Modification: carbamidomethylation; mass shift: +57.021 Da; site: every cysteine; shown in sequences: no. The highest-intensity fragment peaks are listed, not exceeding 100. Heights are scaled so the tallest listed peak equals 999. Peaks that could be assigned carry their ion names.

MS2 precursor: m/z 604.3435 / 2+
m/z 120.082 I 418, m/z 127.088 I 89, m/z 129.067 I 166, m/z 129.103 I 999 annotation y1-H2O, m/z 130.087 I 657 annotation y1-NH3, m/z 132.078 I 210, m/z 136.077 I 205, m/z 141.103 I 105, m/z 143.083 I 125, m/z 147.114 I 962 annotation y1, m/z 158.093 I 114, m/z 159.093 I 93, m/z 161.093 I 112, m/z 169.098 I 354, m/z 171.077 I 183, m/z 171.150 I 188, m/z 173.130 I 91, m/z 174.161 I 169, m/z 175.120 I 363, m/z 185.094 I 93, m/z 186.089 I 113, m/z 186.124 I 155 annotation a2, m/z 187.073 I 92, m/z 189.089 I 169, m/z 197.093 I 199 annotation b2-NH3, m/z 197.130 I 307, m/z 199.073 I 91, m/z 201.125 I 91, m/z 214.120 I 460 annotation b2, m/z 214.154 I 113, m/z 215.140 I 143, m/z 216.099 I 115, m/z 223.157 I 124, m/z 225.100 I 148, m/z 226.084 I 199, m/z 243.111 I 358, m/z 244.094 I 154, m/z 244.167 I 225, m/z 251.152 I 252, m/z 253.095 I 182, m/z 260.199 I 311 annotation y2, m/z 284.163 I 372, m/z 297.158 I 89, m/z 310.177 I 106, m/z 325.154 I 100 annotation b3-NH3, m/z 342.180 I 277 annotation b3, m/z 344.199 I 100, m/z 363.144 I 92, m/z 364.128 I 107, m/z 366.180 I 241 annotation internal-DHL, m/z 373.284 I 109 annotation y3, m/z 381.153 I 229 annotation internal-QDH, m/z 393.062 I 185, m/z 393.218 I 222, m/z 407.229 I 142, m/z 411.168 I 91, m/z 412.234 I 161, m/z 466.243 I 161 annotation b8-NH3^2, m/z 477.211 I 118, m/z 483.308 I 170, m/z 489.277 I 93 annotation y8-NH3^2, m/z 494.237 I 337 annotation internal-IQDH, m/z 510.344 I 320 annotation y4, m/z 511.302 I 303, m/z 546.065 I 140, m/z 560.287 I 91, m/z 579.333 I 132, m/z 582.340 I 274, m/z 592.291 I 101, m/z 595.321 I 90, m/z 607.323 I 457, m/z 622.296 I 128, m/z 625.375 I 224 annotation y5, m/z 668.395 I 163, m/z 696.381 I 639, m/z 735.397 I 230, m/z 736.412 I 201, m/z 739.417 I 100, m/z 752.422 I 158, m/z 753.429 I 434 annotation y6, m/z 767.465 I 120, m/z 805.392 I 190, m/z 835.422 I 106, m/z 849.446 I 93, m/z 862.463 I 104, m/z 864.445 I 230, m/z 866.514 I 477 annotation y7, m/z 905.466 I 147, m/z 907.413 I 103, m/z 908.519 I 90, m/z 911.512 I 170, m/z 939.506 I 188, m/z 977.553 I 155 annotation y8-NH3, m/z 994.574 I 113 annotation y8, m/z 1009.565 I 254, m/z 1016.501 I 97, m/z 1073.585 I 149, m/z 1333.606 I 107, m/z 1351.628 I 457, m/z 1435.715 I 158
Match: VNQIQDHLLK (prob. 99%)
Modifications: none | Chemical formula: C53H90N16O16 | Calculated monoisotopic mass: 1206.6721 Da | Precursor error: +0.3 ppm | Intensity explained: 34% | From protein: TBC1 domain family member 5 (TBC1D5, Q92609) | Precursor neutral mass: 1206.672 Da | Residues the ladder does not order: V1-N2

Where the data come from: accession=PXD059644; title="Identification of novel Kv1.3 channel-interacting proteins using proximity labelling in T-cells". The sample material stems from Homo sapiens. Proximity-labelling proteomics to find proteins interacting with the Kv1.3 potassium channel in Jurkat T cells. TurboID was fused to the N or C terminus of Kv1.3, or to a C-terminal fusion lacking the PDZ-binding motif, and stably expressed. Biotinylated proteins (streptavidin pull-down) and whole-cell proteomes were compared with untransduced control cells (n=3 per group). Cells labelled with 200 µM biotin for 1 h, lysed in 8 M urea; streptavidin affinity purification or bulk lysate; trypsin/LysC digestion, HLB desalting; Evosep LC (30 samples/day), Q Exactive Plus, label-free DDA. Protease for the digest: trypsin. Fragment peaks have been charge-reduced to 1+ wherever their charge could be determined.